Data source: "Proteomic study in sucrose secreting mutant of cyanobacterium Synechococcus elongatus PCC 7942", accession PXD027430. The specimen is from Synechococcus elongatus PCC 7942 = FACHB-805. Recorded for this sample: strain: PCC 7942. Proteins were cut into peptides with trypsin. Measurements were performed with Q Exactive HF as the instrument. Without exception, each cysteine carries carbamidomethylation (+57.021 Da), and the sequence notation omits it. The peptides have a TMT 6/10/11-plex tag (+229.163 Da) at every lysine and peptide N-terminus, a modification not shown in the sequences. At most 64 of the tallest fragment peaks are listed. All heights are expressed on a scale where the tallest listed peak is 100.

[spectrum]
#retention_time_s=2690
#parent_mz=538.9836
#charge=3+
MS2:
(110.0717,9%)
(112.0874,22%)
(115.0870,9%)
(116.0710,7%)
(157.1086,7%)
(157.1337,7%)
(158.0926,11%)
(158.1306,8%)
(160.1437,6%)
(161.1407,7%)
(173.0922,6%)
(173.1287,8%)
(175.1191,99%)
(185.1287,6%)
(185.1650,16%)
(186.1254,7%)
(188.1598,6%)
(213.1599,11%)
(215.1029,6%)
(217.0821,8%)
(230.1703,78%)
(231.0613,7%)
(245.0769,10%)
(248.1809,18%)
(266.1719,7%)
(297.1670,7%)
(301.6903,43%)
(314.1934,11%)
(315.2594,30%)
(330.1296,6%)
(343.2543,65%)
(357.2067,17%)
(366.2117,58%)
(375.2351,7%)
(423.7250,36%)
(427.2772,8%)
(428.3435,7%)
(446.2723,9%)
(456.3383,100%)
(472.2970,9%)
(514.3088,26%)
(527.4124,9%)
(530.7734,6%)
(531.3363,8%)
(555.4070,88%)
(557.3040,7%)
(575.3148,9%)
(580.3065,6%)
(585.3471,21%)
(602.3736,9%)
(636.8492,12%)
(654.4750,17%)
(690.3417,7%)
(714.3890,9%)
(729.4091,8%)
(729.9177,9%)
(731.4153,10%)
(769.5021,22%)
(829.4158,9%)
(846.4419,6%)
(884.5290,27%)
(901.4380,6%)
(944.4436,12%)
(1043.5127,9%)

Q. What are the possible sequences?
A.
1. ILVVDDEASIRR, very strong

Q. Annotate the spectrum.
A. y1 = 175.1191, y4 = 531.3363, y4++ = 266.1719, y5 = 602.3736, y5++ = 301.6903, y6 = 731.4153, y6++ = 366.2117, y7 = 846.4419, y7++ = 423.7250, y9++ = 530.7734, y10++ = 580.3065, y11++ = 636.8492, b1 = 343.2543, b2 = 456.3383, b3 = 555.4070, b4 = 654.4750, b5 = 769.5021, b6 = 884.5290, y1-H2O = 157.1086, y1-NH3 = 158.0926, y2-NH3 = 314.1934, y3-NH3 = 427.2772, y4-NH3 = 514.3088, y5-NH3 = 585.3471, y6-NH3 = 714.3890, y6-H2O++ = 357.2067, y7-NH3 = 829.4158, y8-NH3 = 944.4436, y9-NH3 = 1043.5127, a1 = 315.2594, a2 = 428.3435, a3 = 527.4124, int(LV-CO) = 185.1650, int(LV) = 213.1599, int(VD) = 215.1029, int(DE-CO) = 217.0821, int(DD) = 231.0613, int(DE) = 245.0769, int(VDD) = 330.1296, Imm-R-NH3 = 112.0874, intact tag = 230.1703

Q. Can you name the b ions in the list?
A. b1, b2, b3, b4, b5 and b6.

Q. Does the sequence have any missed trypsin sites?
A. The chain stayed uncut after R11, which makes 1.

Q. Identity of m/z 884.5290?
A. The annotation at m/z 884.5290 is b6, which stands for the first 6 residues (ILVVDD), charge 1+.